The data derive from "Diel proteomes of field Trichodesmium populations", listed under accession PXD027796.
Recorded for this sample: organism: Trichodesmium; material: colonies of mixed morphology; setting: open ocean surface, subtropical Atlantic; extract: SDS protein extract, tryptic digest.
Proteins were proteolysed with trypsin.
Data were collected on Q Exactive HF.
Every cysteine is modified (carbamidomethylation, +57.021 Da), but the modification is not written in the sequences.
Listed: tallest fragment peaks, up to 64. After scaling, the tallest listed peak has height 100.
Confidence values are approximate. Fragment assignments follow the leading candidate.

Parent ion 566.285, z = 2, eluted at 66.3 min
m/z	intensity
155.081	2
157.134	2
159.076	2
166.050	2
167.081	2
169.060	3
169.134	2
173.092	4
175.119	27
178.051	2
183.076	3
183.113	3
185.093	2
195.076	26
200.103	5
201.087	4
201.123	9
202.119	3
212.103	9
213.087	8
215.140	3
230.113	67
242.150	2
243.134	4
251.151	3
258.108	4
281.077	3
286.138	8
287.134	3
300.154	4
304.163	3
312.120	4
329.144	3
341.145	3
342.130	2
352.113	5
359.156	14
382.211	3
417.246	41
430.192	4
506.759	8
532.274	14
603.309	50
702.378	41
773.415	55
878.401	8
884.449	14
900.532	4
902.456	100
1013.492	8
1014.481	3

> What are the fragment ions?
902.456: y_8, 230.113: b_2, 773.415: y_7, 603.309: y_5, 417.246: y_3, 702.378: y_6, 175.119: y_1, 359.156: b_3, 884.449: y_8-H2O, 532.274: y_4, 212.103: b_2-H2O, 506.759: y_9-H2O 2+, 213.087: b_2-NH3, 1013.492: y_9-NH3, 286.138: int(VAD), 430.192: b_4, 258.108: int(QE), 300.154: int(EAV), 173.092: int(EA-CO), 201.087: int(EA), 243.134: int(LE), 202.119: a_2, 304.163: y_2, 183.076: int(EA-H2O), 215.140: int(LE-CO), 341.145: b_3-H2O, 287.134: y_2-NH3, 329.144: int(QEA), 342.130: b_3-NH3, 242.150: int(AVA)

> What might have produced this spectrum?
TQEAVADLER
How sure: near certain
Alternatives: none

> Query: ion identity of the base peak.
The ion at m/z 902.456 is y_8, corresponding to the last 8 residues (EAVADLER), charge 1+.

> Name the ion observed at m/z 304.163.
The ion observed at m/z 304.163 is y_2. It represents the last 2 residues (ER), charge 1+.

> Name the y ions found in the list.
y1, y2, y3, y4, y5, y6, y7 and y8.

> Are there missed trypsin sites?
No missed cleavages.